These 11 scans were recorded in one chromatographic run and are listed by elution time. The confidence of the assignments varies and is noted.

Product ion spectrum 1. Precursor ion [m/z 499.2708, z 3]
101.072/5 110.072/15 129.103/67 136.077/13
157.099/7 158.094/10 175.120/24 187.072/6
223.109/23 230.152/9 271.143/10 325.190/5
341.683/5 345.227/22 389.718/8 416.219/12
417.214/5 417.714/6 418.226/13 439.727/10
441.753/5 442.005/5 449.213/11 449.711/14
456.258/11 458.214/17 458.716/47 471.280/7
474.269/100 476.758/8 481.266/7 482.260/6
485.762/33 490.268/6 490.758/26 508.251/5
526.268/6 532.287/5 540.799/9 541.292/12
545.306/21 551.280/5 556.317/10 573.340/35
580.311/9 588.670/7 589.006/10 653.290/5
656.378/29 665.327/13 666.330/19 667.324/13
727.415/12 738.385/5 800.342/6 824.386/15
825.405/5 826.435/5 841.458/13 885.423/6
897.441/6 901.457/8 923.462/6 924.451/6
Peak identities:
158.094,y1-17
175.120,y1
230.152,b2
271.143,internal GNV
345.227,y3
416.219,b4
456.258,y4-18
474.269,y4
532.287,y11-17(2+)
540.799,y11(2+)
556.317,y5-17
573.340,y5
824.386,b9
923.462,b10
Candidate: TKGEPGT[-18.0106]GNVVEAVR
Match confidence: 0.80

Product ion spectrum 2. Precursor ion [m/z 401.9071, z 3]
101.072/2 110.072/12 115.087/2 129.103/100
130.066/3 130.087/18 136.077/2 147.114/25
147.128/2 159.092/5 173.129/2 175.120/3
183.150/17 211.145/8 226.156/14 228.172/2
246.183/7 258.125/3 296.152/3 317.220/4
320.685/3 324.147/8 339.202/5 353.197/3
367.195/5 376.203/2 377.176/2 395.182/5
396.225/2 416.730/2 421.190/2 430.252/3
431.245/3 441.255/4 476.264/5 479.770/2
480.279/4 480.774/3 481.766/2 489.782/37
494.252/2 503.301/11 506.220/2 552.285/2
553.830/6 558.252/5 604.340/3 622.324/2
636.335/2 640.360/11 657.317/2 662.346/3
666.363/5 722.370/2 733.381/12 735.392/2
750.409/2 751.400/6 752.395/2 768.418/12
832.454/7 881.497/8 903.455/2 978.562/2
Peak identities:
101.072,Imm-Q
110.072,Imm-H
129.103,y1-18
130.087,y1-17
147.114,y1
159.092,Imm-W
183.150,internal PL-28
211.145,internal PL
226.156,b2
228.172,y2-18
246.183,y2
258.125,internal WA
296.152,internal HW-28
317.220,y3
320.685,y5(2+)
324.147,internal HW
339.202,internal PLQ
376.203,y6-17(2+)
395.182,internal HWA
441.255,y7(2+)
476.264,internal PLQH
479.770,b8(2+)
489.782,y8(2+)
494.252,internal HWAV
503.301,y4
553.830,y9(2+)
640.360,y5
662.346,internal PLQHW
733.381,internal PLQHWA
751.400,y6-17
768.418,y6
881.497,y7
978.562,y8
Candidate: PKPLQHWAVK
Match confidence: 0.99
Modifications: none | Mass error: +5.9 ppm | Organism: Acididesulfobacillus acetoxydans | Order not fixed by the main ion series: none

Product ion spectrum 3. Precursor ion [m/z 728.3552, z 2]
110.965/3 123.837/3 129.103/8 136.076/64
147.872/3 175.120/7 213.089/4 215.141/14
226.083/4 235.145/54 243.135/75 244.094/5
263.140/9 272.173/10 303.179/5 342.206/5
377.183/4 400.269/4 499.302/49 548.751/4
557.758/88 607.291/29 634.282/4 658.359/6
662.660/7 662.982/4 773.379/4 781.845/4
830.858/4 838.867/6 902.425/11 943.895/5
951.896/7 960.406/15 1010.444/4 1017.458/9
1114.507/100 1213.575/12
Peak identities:
175.120,y1
213.089,internal PD
215.141,a2
243.135,b2
272.173,y2
342.206,b3
400.269,y3
548.751,y9-18(2+)
557.758,y9(2+)
607.291,y10(2+)
658.359,y5
773.379,y6
902.425,y7
1017.458,y8
1114.507,y9
1213.575,y10
Candidate: IEVPDEDEEKPR
Match confidence: 0.99
Modifications: none | Mass error: +4.8 ppm | Organism: Acididesulfobacillus acetoxydans | Order not fixed by the main ion series: I1-E2

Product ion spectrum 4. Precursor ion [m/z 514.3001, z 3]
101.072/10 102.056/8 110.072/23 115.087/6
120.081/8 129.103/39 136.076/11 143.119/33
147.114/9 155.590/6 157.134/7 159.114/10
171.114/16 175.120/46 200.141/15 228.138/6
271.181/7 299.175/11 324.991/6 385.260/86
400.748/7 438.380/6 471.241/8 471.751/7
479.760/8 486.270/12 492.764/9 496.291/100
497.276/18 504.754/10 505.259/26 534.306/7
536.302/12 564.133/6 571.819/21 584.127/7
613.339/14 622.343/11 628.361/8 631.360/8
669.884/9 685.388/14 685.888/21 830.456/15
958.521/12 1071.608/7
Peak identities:
101.072,Imm-Q
102.056,Imm-E
143.119,a2
171.114,b2
175.120,y1
299.175,internal NLA
471.241,y8-17(2+)
479.760,y8(2+)
536.302,y9(2+)
571.819,y10(2+)
613.339,y5-18
628.361,y11(2+)
631.360,y5
685.388,y12(2+)
685.888,y12(2+) M+1
830.456,y7
958.521,y8
1071.608,y9
Candidate: AVNLALQAQKEQAR via the M+1 peak
Match confidence: 0.90
Modifications: none | Organism: Acididesulfobacillus acetoxydans | Order not fixed by the main ion series: A1-V2, A8-Q9, K10-A13

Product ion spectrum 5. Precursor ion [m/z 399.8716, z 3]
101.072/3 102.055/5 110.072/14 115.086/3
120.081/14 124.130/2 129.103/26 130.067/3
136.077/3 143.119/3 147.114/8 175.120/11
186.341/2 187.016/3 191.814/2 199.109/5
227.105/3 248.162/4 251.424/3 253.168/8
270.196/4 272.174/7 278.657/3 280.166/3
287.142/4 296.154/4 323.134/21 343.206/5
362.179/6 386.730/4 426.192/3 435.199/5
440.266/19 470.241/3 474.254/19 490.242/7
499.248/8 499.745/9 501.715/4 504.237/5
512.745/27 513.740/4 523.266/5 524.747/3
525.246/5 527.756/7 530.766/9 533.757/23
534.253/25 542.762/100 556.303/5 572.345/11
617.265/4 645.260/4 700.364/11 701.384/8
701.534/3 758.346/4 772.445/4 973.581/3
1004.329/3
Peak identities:
136.077,Imm-Y
175.120,y1
272.174,y2
323.134,b5(2+)
362.179,y9(3+)
426.192,y7-18(2+)
435.199,y7(2+)
440.266,y4
490.242,y8-18(2+)
499.248,y8(2+)
499.745,y8(2+) M+1
533.757,y9-18(2+)
534.253,y9-17(2+)
542.762,y9(2+)
617.265,a5
645.260,b5
758.346,b6
Candidate: ISKYDLPAPR with a calcium ion in place of two protons (+37.947 Da) (unlocalised)
Match confidence: 0.90
Organism: Acididesulfobacillus acetoxydans

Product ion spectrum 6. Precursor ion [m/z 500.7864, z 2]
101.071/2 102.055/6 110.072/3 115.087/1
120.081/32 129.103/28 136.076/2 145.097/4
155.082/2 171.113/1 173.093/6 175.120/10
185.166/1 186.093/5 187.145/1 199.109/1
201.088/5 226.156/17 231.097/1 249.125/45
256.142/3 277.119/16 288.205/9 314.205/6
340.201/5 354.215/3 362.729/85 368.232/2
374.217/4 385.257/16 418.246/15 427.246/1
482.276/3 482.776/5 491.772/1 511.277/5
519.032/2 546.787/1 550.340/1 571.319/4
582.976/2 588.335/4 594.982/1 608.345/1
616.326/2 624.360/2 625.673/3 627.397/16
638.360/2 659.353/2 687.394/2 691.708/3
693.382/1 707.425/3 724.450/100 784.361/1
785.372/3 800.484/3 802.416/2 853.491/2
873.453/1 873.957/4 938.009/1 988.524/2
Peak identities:
102.055,Imm-E
120.081,Imm-F
175.120,y1
226.156,internal PK
249.125,a2
277.119,b2
288.205,y2
314.205,y5(2+)
340.201,internal PKN
354.215,y6-17(2+)
362.729,y6(2+)
368.232,y3-17
385.257,y3
418.246,y7-18(2+)
427.246,y7(2+)
482.276,y4-17
550.340,internal PKNPL
627.397,y5
707.425,y6-17
724.450,y6
853.491,y7
Candidate: FEPKNPLR
Match confidence: 0.99
Modifications: none | Mass error: +8.1 ppm | Organism: Acididesulfobacillus acetoxydans | Order not fixed by the main ion series: K4-N5

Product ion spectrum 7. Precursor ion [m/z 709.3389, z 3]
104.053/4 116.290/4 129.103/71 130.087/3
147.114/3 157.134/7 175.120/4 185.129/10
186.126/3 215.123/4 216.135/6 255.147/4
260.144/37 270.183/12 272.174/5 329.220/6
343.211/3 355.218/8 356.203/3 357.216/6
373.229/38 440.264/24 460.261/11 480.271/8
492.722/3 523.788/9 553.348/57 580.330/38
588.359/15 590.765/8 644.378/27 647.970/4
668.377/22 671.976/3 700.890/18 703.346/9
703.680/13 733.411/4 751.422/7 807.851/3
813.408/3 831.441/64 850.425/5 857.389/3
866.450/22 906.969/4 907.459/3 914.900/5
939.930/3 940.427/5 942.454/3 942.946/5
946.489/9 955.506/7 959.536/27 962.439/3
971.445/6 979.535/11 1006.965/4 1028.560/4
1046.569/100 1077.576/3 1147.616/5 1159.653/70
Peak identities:
129.103,y1-18
130.087,y1-17
147.114,y1
157.134,a2
185.129,b2
590.765,b11(2+)
647.970,y19(3+)
807.851,y16(2+)
857.389,y17(2+)
914.900,y18(2+)
939.930,b19(2+)
940.427,b19(2+) M+1
946.489,y10
962.439,y19-18(2+)
971.445,y19(2+)
1006.965,y20(2+)
Candidate: LALDVADNKSDPGEATTAATK plus a calcium ion in place of two protons (+37.947 Da), site not determined
Match confidence: 0.40

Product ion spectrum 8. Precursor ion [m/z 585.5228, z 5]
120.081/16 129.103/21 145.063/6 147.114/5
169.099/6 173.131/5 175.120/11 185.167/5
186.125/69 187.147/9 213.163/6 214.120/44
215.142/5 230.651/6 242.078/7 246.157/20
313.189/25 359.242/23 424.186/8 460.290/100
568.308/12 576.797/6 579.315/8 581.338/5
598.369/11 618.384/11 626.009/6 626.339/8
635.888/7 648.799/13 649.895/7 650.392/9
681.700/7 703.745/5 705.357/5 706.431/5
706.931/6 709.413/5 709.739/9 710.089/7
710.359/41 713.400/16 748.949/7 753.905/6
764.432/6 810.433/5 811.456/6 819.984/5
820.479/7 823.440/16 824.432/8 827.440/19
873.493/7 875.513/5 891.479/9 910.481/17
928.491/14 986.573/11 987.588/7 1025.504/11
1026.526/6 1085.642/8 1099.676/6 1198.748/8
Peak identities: no ion series assigned
Candidate: unidentified

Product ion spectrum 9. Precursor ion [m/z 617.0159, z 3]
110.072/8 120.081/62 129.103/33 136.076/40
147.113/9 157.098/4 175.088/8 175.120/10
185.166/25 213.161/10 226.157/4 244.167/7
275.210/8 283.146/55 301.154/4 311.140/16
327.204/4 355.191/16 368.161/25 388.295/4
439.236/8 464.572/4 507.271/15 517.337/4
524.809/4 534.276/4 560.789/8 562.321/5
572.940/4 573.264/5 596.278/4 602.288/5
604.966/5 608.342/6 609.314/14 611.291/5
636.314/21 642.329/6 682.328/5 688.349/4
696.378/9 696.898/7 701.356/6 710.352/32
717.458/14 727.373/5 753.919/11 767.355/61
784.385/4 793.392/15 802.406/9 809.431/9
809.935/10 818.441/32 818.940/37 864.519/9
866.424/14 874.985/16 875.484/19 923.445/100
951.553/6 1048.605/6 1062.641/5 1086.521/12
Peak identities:
129.103,y1-18
147.113,y1
185.166,a2
213.161,b2
562.321,y5
753.919,y13(2+)
809.431,y14-18(2+)
809.935,y14-17(2+)
818.441,y14(2+)
818.940,y14(2+) M+1
874.985,y15(2+)
875.484,y15(2+) M+1
1062.641,y9
Candidate: VLEDSEIMKKISSLQK via the M+1 peak
Match confidence: 0.75

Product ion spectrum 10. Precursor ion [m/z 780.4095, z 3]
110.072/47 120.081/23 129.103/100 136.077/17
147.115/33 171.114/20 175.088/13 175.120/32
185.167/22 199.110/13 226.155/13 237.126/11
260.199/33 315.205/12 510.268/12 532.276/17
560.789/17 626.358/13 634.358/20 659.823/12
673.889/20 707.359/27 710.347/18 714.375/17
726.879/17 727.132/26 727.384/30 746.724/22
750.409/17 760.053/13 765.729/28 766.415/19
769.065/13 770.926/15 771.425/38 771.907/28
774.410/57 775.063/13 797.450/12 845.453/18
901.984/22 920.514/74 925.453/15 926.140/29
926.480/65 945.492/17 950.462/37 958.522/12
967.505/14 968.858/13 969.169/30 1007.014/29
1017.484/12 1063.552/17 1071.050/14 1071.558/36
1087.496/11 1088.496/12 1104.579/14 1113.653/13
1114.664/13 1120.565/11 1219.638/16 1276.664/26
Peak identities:
110.072,Imm-H
120.081,Imm-F
129.103,y1-18
147.115,y1
171.114,a2
199.110,b2
226.155,internal PK
260.199,y2
532.276,b9(2+)
560.789,b10(2+)
707.359,y12(2+)
710.347,b12(2+)
714.375,y18(3+)
746.724,y19(3+)
774.410,prec-18(3+)
797.450,b7
920.514,y8
925.453,b16(2+)
926.480,b8
950.462,y16(2+)
1007.014,y17(2+)
1063.552,b9
1071.050,y18(2+)
1104.579,y9-18
1120.565,b10
1219.638,y10
1276.664,y11
Candidate: TPKLDELEHGPW[+15.9949]PSFVTEIK
Match confidence: 0.70

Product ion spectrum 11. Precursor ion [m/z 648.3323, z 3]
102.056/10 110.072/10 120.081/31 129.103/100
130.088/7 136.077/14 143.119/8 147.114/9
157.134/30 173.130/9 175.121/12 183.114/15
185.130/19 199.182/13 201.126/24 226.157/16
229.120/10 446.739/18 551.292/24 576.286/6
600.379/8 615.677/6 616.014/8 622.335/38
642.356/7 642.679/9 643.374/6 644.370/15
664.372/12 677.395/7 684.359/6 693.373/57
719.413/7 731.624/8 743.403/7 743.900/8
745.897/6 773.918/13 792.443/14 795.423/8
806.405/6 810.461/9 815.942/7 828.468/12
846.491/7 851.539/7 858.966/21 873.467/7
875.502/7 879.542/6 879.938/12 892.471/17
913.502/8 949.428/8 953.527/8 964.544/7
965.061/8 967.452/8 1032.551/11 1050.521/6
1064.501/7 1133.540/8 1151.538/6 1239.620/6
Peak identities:
102.056,Imm-E
120.081,Imm-F
157.134,a2
175.121,y1
185.130,b2
551.292,y4
622.335,y5
684.359,y12(2+)
693.373,y6
792.443,y7
806.405,y14(2+)
879.938,y15(2+)
1133.540,b10-18
1151.538,b10
1239.620,y11
Candidate: ALFDEKGW[+31.9898]ATVAAFQTR
Match confidence: 0.85
Modifications: dioxidation on W8 | Mass error: +8.5 ppm | Organism: Acididesulfobacillus acetoxydans | Order not fixed by the main ion series: A1-L2, D4-E5, G7-T10, F14-T16

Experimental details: The sample was obtained from Acididesulfobacillus acetoxydans. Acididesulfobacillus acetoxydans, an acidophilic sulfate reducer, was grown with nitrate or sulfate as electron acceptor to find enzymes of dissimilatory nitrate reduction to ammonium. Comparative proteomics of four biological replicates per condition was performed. Experimental condition: strain: DSM 29876; material: cells; medium: anoxic basal medium with glycerol and yeast extract; time: mid-exponential phase; treatment: sulfate as electron acceptor (20 mM sulfate). Proteins were digested with trypsin. Acquired on Orbitrap Exploris 480 with HCD.